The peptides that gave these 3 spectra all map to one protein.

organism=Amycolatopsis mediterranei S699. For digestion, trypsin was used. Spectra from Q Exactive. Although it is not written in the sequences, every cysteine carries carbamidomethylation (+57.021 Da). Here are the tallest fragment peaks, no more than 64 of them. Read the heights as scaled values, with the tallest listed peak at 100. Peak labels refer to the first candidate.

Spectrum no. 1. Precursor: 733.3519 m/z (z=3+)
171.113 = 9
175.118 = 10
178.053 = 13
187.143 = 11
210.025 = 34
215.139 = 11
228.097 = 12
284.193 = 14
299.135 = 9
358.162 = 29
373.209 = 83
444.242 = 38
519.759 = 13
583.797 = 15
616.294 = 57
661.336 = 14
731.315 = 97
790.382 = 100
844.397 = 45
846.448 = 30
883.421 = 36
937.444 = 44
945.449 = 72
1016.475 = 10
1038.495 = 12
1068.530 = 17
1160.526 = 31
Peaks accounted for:
| m/z | ion |
|---|---|
| 187.14 | TI-CO internal |
| 215.14 | TI internal |
| 373.21 | y3 |
| 444.24 | y4 |
| 519.76 | b9²⁺ |
| 616.29 | y6 |
| 661.34 | b6 |
| 731.32 | y7 |
| 790.38 | b7 |
| 844.40 | y8 |
| 937.44 | b8 |
| 945.45 | y9 |
| 1016.48 | y10 |
| 1038.50 | b9 |
| 1160.53 | y12 |
Peptide call: VRGSFNEFTGSATIDGDAPEK [99%]

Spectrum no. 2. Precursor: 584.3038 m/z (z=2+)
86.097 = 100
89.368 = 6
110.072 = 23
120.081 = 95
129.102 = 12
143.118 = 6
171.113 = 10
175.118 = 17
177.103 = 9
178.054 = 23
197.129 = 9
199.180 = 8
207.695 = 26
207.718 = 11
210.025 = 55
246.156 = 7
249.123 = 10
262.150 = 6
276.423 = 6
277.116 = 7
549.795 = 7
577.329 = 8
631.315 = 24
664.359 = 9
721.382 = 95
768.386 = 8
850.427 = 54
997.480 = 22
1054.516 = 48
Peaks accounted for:
| m/z | ion |
|---|---|
| 86.10 | Imm-L/I |
| 120.08 | Imm-F |
| 143.12 | a2 |
| 171.11 | b2 |
| 175.12 | y1 |
| 249.12 | FE-CO internal |
| 262.15 | y2 |
| 277.12 | FE internal |
| 577.33 | y5 |
| 664.36 | y6 |
| 721.38 | y7 |
| 850.43 | y8 |
| 997.48 | y9 |
| 1054.52 | y10 |
Peptide call: IGFEGSTTISR [99%]

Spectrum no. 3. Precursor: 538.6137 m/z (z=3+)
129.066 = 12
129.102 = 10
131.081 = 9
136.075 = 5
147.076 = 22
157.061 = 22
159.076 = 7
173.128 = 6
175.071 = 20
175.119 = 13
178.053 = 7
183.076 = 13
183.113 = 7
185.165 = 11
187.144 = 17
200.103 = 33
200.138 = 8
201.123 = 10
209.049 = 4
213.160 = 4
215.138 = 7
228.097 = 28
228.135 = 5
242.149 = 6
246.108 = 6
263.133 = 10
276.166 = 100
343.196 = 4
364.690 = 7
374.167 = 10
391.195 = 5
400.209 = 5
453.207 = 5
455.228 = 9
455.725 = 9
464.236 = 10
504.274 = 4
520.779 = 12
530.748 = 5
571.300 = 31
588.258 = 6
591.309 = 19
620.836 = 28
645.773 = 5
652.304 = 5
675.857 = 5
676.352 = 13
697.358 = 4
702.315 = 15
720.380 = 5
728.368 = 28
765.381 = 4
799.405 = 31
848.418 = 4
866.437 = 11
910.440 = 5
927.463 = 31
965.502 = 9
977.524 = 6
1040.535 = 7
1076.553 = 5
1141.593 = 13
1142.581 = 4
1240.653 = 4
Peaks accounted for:
| m/z | ion |
|---|---|
| 131.08 | SA-CO internal |
| 147.08 | a2 |
| 157.06 | b2-H2O |
| 159.08 | SA internal |
| 173.13 | VT-CO internal |
| 175.07 | b2 |
| 175.12 | y1 |
| 183.11 | VT-H2O internal |
| 187.14 | TI-CO internal |
| 200.10 | AQ internal |
| 200.14 | QV-CO internal |
| 201.12 | VT internal |
| 215.14 | TI internal |
| 228.10 | b3-H2O |
| 228.14 | QV internal |
| 242.15 | IQ internal |
| 246.11 | b3 |
| 276.17 | y2 |
| 343.20 | TIQ internal |
| 364.69 | y6²⁺ |
| 374.17 | b4 |
| 391.20 | y3 |
| 400.21 | y7²⁺ |
| 453.21 | HSID internal |
| 455.23 | b5-H2O |
| 455.73 | y8-NH3²⁺ |
| 464.24 | y8²⁺ |
| 504.27 | y4 |
| 520.78 | y9²⁺ |
| 571.30 | y10²⁺ |
| 591.31 | y5 |
| 620.84 | y11²⁺ |
| 675.86 | y12-H2O²⁺ |
| 676.35 | y12-NH3²⁺ |
| 720.38 | y13²⁺ |
| 728.37 | y6 |
| 799.41 | y7 |
| 910.44 | y8-NH3 |
| 927.46 | y8 |
| 1141.59 | y10 |
| 1240.65 | y11 |
Peptide call: SSAQVTIQAHSIDTR [99%]

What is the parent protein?
YceI-like protein (RAM_22100, A0A9R0U9P0).

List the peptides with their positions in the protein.
VRGSFNEFTGSATIDGDAPEK (35-55), SSAQVTIQAHSIDTR (56-70), IGFEGSTTISR (141-151).

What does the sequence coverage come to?
47 of its 185 residues (25%).